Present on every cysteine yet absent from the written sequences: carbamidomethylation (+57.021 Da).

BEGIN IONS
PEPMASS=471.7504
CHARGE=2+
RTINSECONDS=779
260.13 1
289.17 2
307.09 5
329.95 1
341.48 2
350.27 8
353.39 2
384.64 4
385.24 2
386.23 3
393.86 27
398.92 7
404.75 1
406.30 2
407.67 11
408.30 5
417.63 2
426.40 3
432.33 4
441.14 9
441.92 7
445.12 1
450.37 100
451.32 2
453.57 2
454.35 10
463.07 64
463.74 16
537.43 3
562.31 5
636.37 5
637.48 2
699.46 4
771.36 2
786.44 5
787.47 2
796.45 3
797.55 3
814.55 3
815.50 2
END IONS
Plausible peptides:
1. (+43.01)-LSHRVCK (confidence 85%)
Modified residues: carbamylation on the N-terminus
Chemical formula: C38H67N15O11S
Share of listed intensity explained: 40%
Protein: Large ribosomal subunit protein bL32 (rpmF, O34687)
Location: 38-44
Organism: Bacillus subtilis
Observed mass: 941.486 Da
Fragment ions:
mz,ion
289.17,y2-18
307.09,y2
350.27,y5^2
393.86,y6^2
406.30,y3
463.07,precursor-18^2
537.43,b4
562.31,y4
636.37,b5
637.48,b5 13C
699.46,y5
786.44,y6
787.47,y6 13C
796.45,b6

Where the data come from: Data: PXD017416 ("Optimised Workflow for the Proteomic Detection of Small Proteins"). In terms of species, the sample is from Bacillus subtilis subsp. subtilis str. 168. Sample conditions: strain: 168 trp+; material: cells; extract: Lys-C digest; method: LTQ Orbitrap Elite, CID. Ion dissociation was performed by CID. Fragment masses are of low resolution, good to about 0.5 m/z.